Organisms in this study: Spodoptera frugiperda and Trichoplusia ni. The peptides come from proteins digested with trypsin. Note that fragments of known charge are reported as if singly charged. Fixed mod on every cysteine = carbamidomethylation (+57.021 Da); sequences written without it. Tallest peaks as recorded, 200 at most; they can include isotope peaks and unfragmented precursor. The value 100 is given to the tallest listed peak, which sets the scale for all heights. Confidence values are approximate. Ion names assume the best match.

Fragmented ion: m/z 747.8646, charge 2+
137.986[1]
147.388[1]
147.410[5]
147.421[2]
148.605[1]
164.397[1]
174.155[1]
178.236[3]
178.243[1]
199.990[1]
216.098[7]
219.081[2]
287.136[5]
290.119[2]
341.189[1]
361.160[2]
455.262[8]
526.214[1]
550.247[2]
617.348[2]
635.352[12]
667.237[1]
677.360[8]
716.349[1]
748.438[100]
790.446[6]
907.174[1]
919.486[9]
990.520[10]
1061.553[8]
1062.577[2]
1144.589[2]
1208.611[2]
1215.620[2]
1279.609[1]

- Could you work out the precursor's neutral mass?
  Computed: 1493.715 Da. Method: (m/z − 1.00728) × 2.

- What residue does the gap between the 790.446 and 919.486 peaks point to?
  The gap is 129.040, which matches glutamate (E), residue mass 129.043.

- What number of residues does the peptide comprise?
  Peptide length = 14 residues.

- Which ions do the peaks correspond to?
  216.098 b2
219.081 int. AM[+15.9949]
287.136 b3
290.119 int. AM[+15.9949]A
677.360 y6
790.446 y7
919.486 y8
990.520 y9
1061.553 y10
1208.611 y11
1279.609 y12

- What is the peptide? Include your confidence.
    SQAM[+15.9949]AAELSSVTQR: 0.99